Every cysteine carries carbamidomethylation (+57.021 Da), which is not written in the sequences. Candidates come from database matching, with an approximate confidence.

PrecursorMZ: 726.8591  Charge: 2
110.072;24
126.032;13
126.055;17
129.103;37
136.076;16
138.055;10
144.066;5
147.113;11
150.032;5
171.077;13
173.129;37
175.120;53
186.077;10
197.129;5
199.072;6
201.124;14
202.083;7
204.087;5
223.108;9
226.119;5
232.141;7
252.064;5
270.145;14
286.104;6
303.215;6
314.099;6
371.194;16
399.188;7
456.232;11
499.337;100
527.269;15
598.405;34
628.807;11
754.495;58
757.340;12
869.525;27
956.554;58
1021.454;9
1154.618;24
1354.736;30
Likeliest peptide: SIS[Phospho]ESDGVVPVKR
Assignment confidence: confident, 98%
PTMs: phosphorylation on S3 | Chemical formula: C58H102N17O24P | Calculated monoisotopic mass: 1451.7021 Da | Mass error: +1.0 ppm | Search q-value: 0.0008 | Neutral mass: 1451.704 Da
Peak identities:
* 499.34 = y4
* 754.50 = y7
* 956.55 = y9
* 175.12 = y1
* 173.13 = a2
* 598.41 = y5
* 869.53 = y8
* 1154.62 = y11-H3PO4
* 371.19 = internal DGVV
* 270.15 = b3-H3PO4
* 201.12 = b2
* 757.34 = b8-H3PO4
* 399.19 = b4-H3PO4
* 303.22 = y2
* 197.13 = internal VP

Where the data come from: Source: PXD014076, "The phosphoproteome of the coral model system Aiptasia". Species sampled: Exaiptasia diaphana. Conditions of this sample: material: whole anemones; extract: TiO2 phosphopeptide enrichment after high pH fractionation. The protease here was trypsin. Charge deconvolution was applied to those fragments whose charge was readable.